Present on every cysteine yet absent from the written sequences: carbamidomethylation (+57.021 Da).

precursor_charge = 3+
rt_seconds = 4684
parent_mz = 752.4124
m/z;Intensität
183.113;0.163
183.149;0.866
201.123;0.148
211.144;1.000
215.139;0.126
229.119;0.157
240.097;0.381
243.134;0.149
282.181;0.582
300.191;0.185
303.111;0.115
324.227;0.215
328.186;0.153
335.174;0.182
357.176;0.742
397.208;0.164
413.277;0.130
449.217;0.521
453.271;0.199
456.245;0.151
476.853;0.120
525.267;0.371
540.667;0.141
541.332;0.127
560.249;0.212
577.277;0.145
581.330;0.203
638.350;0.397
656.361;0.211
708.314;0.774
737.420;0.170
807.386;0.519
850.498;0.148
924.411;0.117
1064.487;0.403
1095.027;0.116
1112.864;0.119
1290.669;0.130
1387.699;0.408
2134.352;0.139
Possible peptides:
- ISVIQDLVPLLEQVMQNGMK (prob. 0.99)
Mods: none; Bonds covered: 13 of 19; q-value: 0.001; Order taken from the database: I1-S2, L7-V8, E12-Q13, G18-K20
Matched peaks:
* 183.11 = b2-H2O+
* 183.15 = internal-PL-CO
* 201.12 = b2+
* 211.14 = internal-PL
* 215.14 = internal-LE-CO
* 229.12 = internal-DL
* 243.13 = internal-LE
* 282.18 = b3-H2O+
* 300.19 = b3+
* 303.11 = internal-NGM
* 324.23 = internal-PLL
* 328.19 = internal-DLV
* 335.17 = y3+
* 357.18 = internal-IQD
* 413.28 = b4+
* 449.22 = y4+
* 453.27 = internal-PLLE
* 456.25 = internal-VIQD
* 541.33 = b5+
* 560.25 = y5-NH3+
* 577.28 = y5+
* 581.33 = internal-PLLEQ
* 638.35 = b6-H2O+
* 656.36 = b6+
* 708.31 = y6+
* 807.39 = y7+
* 850.50 = b8-H2O+
* 1064.49 = y9+
* 1290.67 = y11+
* 1387.70 = y12+

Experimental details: Enzyme used for proteolysis: trypsin. Spectra were recorded on Q Exactive using HCD fragmentation.